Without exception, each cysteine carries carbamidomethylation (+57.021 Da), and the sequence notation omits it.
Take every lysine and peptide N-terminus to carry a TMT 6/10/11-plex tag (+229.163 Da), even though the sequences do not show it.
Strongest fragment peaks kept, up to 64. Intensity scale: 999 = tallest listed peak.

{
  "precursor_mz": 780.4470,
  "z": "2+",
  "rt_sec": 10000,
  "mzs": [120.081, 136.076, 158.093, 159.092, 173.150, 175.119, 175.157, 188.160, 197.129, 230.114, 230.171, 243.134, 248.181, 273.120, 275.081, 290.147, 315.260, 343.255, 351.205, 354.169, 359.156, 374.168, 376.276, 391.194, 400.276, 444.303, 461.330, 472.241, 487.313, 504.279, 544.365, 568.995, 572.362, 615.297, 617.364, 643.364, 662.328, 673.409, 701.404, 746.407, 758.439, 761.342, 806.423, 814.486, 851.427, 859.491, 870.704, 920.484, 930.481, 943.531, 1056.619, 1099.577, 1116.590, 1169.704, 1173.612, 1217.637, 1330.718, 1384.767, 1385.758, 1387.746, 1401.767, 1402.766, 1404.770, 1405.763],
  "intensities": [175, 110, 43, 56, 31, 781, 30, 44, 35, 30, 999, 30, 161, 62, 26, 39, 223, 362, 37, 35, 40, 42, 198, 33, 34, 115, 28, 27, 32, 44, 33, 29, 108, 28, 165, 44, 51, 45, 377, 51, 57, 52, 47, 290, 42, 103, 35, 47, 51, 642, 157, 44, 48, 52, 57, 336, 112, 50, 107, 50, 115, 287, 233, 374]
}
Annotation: 175.119 -> y1+, 290.147 -> y2+, 391.194 -> y3+, 504.279 -> y4+, 617.364 -> y5+, 746.407 -> y6+, 859.491 -> y7+, 1116.590 -> y9+, 1217.637 -> y10+, 343.255 -> b1+, 444.303 -> b2+, 572.362 -> b3+, 701.404 -> b4+, 814.486 -> b5+, 943.531 -> b6+, 1056.619 -> b7+, 1169.704 -> b8+, 158.093 -> y1-NH3+, 273.120 -> y2-NH3+, 374.168 -> y3-NH3+, 315.260 -> a1+, 544.365 -> a3+, 673.409 -> a4+, 230.114 -> int. TQ, 243.134 -> int. EL, 359.156 -> int. TQE, 472.241 -> int. TQEL, 230.171 -> cleaved tag
Proposed peptide: LTQELEILTDR
Conf.: firm
Mods: only the fixed ones | Calculated mass: 1558.8769 Da | Precursor mass error: +1.6 ppm | Protein match: Guanylate cyclase soluble subunit beta-1 (GUCY1B1, Q02153) | Location: 365-375 | Species: Homo sapiens | Measured neutral mass: 1558.879 Da | Stretches of unproven order: none

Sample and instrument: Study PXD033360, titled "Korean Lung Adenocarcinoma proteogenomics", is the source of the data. This sample is of Homo sapiens origin. Experimental condition: material: lung tissue; clinical group: never-smoker lung adenocarcinoma without EGFR or ALK alteration; extract: tryptic peptides, high-pH reversed-phase fraction, global proteome; fraction: 10. Digestion of the proteins employed trypsin. Fragment spectra were generated by HCD and measured on Q Exactive.